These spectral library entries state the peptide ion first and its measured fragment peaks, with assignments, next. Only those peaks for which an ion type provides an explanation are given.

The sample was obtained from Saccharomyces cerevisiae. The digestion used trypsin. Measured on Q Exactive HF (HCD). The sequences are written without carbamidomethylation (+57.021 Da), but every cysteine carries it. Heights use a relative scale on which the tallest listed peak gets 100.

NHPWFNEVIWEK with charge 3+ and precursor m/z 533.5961
Masse 120.081, Int. 100 (Imm-F); Masse 110.072, Int. 36 (Imm-H); Masse 252.109, Int. 34 (b2); Masse 147.113, Int. 31 (y1); Masse 129.102, Int. 30 (y1-H2O);
Masse 462.235, Int. 28 (y3); Masse 575.319, Int. 28 (y4); Masse 159.092, Int. 18 (Imm-W); Masse 130.086, Int. 17 (y1-NH3); Masse 276.156, Int. 17 (y2);
Masse 258.144, Int. 15 (y2-H2O); Masse 102.055, Int. 13 (Imm-E); Masse 235.082, Int. 12 (b2-NH3); Masse 535.241, Int. 10 (b4); Masse 682.307, Int. 8 (b5)
Probability correct: 99%

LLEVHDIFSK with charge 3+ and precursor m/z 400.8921
Masse 373.695, Int. 100 (y6^2+); Masse 199.181, Int. 85 (a2); Masse 129.102, Int. 80 (y1-H2O); Masse 110.072, Int. 70 (Imm-H); Masse 243.134, Int. 62 (int LE);
Masse 120.081, Int. 62 (Imm-F); Masse 234.145, Int. 55 (y2); Masse 215.139, Int. 50 (int LE-CO); Masse 201.123, Int. 49 (int EV-CO); Masse 746.383, Int. 48 (y6);
Masse 478.745, Int. 47 (y8-H2O^2+); Masse 609.324, Int. 46 (y5); Masse 147.113, Int. 46 (y1); Masse 423.229, Int. 39 (y7^2+); Masse 130.086, Int. 37 (y1-NH3);
Masse 253.093, Int. 30 (int HD); Masse 366.178, Int. 29 (int EVH); Masse 381.213, Int. 28 (y3); Masse 544.293, Int. 25 (y9^2+); Masse 494.297, Int. 23 (y4);
Masse 845.452, Int. 22 (y7); Masse 348.166, Int. 21 (int EVH-H2O); Masse 216.134, Int. 18 (y2-H2O); Masse 352.161, Int. 17 (int VHD); Masse 237.134, Int. 16 (int VH);
Masse 481.203, Int. 16 (int EVHD); Masse 227.176, Int. 16 (b2); Masse 229.118, Int. 15 (int EV); Masse 513.246, Int. 14 (int HDIF); Masse 707.371, Int. 14 (b6);
Masse 487.751, Int. 13 (y8^2+); Masse 465.248, Int. 10 (int VHDI)
Probability correct: 99%

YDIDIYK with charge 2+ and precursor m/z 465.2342
Masse 136.076, Int. 100 (Imm-Y); Masse 129.102, Int. 26 (y1-H2O); Masse 310.176, Int. 21 (y2); Masse 147.113, Int. 18 (y1); Masse 251.102, Int. 13 (a2);
Masse 766.399, Int. 10 (y6); Masse 651.375, Int. 10 (y5); Masse 130.087, Int. 9 (y1-NH3)
Probability correct: 98%